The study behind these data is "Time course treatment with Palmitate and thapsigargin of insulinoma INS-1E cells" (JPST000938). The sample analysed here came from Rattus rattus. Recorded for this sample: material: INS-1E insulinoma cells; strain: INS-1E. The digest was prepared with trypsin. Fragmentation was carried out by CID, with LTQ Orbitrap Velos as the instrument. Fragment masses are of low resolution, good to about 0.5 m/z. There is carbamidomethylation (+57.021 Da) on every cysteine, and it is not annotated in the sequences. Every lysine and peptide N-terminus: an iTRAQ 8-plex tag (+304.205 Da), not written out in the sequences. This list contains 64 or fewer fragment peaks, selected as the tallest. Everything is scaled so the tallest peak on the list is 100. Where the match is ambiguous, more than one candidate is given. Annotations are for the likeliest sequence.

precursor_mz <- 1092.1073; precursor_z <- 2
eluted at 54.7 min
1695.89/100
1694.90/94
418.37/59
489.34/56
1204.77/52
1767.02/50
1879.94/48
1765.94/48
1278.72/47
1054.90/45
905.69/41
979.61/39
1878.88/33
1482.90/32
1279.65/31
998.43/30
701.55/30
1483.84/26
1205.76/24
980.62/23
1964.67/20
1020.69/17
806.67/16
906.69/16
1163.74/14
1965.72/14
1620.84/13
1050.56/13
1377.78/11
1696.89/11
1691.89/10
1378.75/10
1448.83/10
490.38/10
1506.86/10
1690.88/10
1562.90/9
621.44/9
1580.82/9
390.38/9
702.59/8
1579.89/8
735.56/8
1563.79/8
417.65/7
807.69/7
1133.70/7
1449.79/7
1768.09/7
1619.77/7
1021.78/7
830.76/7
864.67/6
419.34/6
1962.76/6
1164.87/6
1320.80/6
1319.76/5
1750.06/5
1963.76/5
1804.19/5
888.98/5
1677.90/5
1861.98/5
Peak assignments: y13 M+1 1695.89; y13 1694.90; b1 418.37; b2 489.34; y9 1204.77; y14 M+1 1767.02; y14 1765.94; b9 1278.72; b14 2+ 1054.90; y6 905.69; b6 979.61; y11 1482.90; b9 M+1 1279.65; b13 2+ 998.43; b4 701.55; y11 M+1 1483.84; y9 M+1 1205.76; b6 M+1 980.62; y7 1020.69; y5 806.67; y6 M+1 906.69; b8 1163.74; b7 1050.56; b10 1377.78; b10 M+1 1378.75; b11 1448.83; b2 M+1 490.38; b12 1562.90; y3 621.44; y12-NH3 1580.82; a1 390.38; b4 M+1 702.59; y12-H2O 1579.89; y4 735.56; b12 M+1 1563.79; y5 M+1 807.69; y8 1133.70; b11 M+1 1449.79; y7 M+1 1021.78; b5 864.67; b1 M+1 419.34; b8 M+1 1164.87; y10 M+1 1320.80; y10 1319.76; y13-NH3 1677.90
Rank 1: LAPDYDALDVANKIG (firm)
Chemical formula: C84[13C]14H159N23[15N]2O30
Monoisotopic mass: 2182.2095 Da
Mass error: -4.3 ppm
Intensity explained: 83%
Bond coverage: 13 of 14
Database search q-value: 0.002
Observed mass: 2182.200 Da
Cleavage: one end was not made by the enzyme
Order not shown by the fragments: P3-D4